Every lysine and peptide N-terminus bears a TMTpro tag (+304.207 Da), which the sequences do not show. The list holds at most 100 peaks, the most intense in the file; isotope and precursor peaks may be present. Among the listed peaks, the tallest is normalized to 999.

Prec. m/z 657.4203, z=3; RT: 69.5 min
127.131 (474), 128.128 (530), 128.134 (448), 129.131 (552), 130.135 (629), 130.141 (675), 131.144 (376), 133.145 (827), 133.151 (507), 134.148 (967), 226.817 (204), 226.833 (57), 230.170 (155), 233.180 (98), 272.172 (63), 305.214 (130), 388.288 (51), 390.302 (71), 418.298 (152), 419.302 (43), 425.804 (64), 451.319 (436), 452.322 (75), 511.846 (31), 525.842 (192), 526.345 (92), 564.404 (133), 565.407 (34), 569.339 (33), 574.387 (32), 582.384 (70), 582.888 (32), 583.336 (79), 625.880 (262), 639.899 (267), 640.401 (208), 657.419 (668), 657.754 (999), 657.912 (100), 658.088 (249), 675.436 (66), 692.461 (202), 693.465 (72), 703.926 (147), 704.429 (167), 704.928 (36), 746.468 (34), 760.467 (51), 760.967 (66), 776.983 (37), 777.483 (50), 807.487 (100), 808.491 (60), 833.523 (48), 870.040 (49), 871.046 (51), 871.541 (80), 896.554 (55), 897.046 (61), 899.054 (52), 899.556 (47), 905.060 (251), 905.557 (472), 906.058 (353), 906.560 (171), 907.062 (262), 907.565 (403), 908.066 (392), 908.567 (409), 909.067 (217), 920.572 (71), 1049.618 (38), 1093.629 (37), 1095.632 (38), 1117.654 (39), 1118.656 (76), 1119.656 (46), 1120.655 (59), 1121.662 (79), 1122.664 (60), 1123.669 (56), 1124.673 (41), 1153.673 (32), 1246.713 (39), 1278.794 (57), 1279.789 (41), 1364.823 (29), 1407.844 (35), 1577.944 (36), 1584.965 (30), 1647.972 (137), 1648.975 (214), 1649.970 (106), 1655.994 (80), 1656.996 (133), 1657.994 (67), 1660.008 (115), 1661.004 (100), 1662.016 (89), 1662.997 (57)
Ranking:
1. LKAELDQIK - 0.99
Chemical formula: C71[13C]21H159N15[15N]6O24
Calculated mass: 1969.2393 Da
Mass error: -0.1 ppm
Matched intensity: 65%
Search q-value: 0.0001
Precursor neutral mass: 1969.239 Da
Residues whose order the peaks leave open: none
Peak annotations: 127.131 reporter, 128.128 reporter, 128.134 reporter, 129.131 reporter, 130.135 reporter, 130.141 reporter, 131.144 reporter, 133.145 reporter, 133.151 reporter, 134.148 reporter, 305.214 intact tag, 390.302 a_1, 418.298 b_1, 419.302 b_1 isotope, 425.804 b_2^2, 451.319 y_1, 452.322 y_1 isotope, 525.842 b_4^2, 526.345 b_4^2 isotope, 564.404 y_2, 565.407 y_2 isotope, 582.384 b_5^2, 582.888 b_5^2 isotope, 639.899 b_6^2, 640.401 b_6^2 isotope, 657.419 parent^3, 657.754 parent^3 isotope, 658.088 parent^3 2nd isotope, 675.436 y_3-17, 692.461 y_3, 693.465 y_3 isotope, 703.926 b_7^2, 704.429 b_7^2 isotope, 704.928 b_7^2 2nd isotope, 746.468 internal-KAEL, 760.467 b_8^2, 760.967 b_8^2 isotope, 776.983 y_8^2, 777.483 y_8^2 isotope, 807.487 y_4, 808.491 y_4 isotope, 920.572 y_5, 1049.618 y_6, 1120.655 y_7, 1121.662 y_7 isotope, 1122.664 y_7 2nd isotope, 1123.669 y_7 3rd isotope, 1278.794 b_6, 1279.789 b_6 isotope

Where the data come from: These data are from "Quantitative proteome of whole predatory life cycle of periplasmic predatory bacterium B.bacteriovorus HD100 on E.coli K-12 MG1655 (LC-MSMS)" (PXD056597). Organism of origin: Bdellovibrio bacteriovorus HD100. Recorded for this sample: strain: HD100 and K-12 MG1655; material: cell pellet; genotype: wild type; medium: Ca/HEPES buffer. enzyme=trypsin. Mass spectrometer used: Orbitrap Fusion Lumos.